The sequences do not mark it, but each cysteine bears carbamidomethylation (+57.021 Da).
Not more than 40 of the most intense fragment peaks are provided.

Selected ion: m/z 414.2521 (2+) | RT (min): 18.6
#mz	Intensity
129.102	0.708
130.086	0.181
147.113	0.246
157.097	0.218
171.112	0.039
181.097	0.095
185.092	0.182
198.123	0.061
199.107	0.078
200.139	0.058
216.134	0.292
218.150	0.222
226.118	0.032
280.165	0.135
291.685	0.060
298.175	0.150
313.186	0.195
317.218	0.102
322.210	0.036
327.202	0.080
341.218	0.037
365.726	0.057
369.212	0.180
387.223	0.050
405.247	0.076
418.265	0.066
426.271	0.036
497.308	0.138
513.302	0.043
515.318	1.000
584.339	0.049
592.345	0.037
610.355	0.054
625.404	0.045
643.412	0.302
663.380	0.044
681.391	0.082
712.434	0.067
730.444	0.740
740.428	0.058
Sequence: PSKPTVAK
Confidence: firm, 99%
Mods: none | Chemical formula: C37H66N10O11 | Error: -1.9 ppm | Bond coverage: 7 of 7 | Organism: Homo sapiens | Observed mass: 826.490 Da
Fragment ions: {"147.113": "y1", "218.150": "y2", "317.218": "y3", "418.265": "y4", "515.318": "y5", "643.412": "y6", "322.210": "y6++", "730.444": "y7", "365.726": "y7++", "185.092": "b2", "313.186": "b3", "610.355": "b6", "681.391": "b7", "129.102": "y1-H2O", "130.086": "y1-NH3", "200.139": "y2-H2O", "497.308": "y5-H2O", "625.404": "y6-H2O", "712.434": "y7-H2O", "592.345": "b6-H2O", "663.380": "b7-H2O", "157.097": "a2", "405.247": "precursor-H2O++", "171.112": "int(VA)", "181.097": "int(PT-H2O)", "198.123": "int(SK-H2O)", "199.107": "int(PT)", "216.134": "int(SK)", "280.165": "int(PTV-H2O)", "298.175": "int(PTV)", "327.202": "int(KPT)", "369.212": "int(PTVA)", "426.271": "int(KPTV)"}

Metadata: The biological source of the sample is Homo sapiens. Method used for fragmentation: HCD.